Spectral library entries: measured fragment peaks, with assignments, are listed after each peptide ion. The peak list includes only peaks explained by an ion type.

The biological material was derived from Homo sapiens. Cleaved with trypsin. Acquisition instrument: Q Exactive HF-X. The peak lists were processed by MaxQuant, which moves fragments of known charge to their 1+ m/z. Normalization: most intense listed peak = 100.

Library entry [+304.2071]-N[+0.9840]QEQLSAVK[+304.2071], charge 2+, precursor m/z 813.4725
258.109 3 internal QE
305.214 27 intact tag
386.167 2 internal QEQ
420.242 100 b1
451.321 50 y1
548.300 14 b2
550.390 20 y2
621.426 17 y3
649.348 3 a3
677.343 13 b3
690.449 2 y4-18
708.459 24 y4
777.408 5 a4
805.402 21 b4
821.542 10 y5
890.490 4 a5
918.485 17 b5
932.573 3 y6-17
949.599 5 y6
987.506 6 b6-18
1005.518 13 b6
1048.562 4 a7
1058.545 8 b7-18
1076.557 19 b7
1078.644 6 y7
1147.631 2 a8
1175.624 15 b8
1206.702 19 y8
1625.939 34 precursor
Confidence: 99%

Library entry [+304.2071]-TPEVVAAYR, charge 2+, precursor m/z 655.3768
112.087 10 Imm-R-17
136.076 28 Imm-Y
158.092 19 y1-17
175.119 85 y1
305.214 23 intact tag
321.156 28 y2-17
326.171 67 internal PEV
338.182 12 y2
378.267 18 a1
392.193 9 y3-17
406.262 55 b1
409.221 10 y3
425.239 23 internal PEVV
463.230 5 y4-17
480.257 15 y4
496.277 20 internal PEVVA
567.313 15 internal PEVVAA
579.326 10 y5
632.358 41 b3
678.393 51 y6
703.430 6 a4
731.427 49 b4
830.496 19 b5
887.462 10 y8-17
901.534 10 b6
904.489 100 y8
972.571 9 b7
1309.745 89 precursor
Confidence: 99%

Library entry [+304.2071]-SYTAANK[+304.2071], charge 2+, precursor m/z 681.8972
136.076 3 Imm-Y
305.214 40 intact tag
364.252 11 a1
392.247 52 b1
451.321 42 y1
527.316 15 a2
537.300 7 b2-18
548.337 4 y2-17
555.311 29 b2
565.364 44 y2
628.364 9 a3
636.401 41 y3
638.346 5 b3-18
656.358 52 b3
672.894 5 precursor-18^2+
673.387 4 precursor-17^2+
699.400 11 a4
707.438 31 y4
709.386 13 b4-18
727.396 57 b4
770.438 6 a5
780.422 3 b5-18
798.433 46 b5
808.487 26 y5
884.481 4 a6
912.476 25 b6
971.549 17 y6
1362.789 100 precursor
Confidence: 99%

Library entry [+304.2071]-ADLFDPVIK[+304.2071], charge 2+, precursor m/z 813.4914
120.081 26 Imm-F
305.214 45 intact tag
348.257 9 a1
376.252 28 b1
451.321 100 y1
491.280 34 b2
564.406 43 y2
604.365 16 b3
751.433 13 b4
760.527 87 y4
866.460 80 b5
875.556 7 y5
1062.582 12 b7
1175.667 8 b8
Confidence: 99%

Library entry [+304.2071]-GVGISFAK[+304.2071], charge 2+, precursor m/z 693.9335
120.081 31 Imm-F
305.214 90 intact tag
362.236 56 b1
433.310 31 a2
451.320 100 y1
461.305 51 b2
518.327 55 b3
522.358 32 y2
603.416 23 a4
631.411 40 b4
669.428 20 y3
718.443 41 b5
756.460 39 y4
837.515 20 a6
865.513 19 b6
926.568 21 y6
936.548 24 b7
1386.865 59 precursor
Confidence: 99%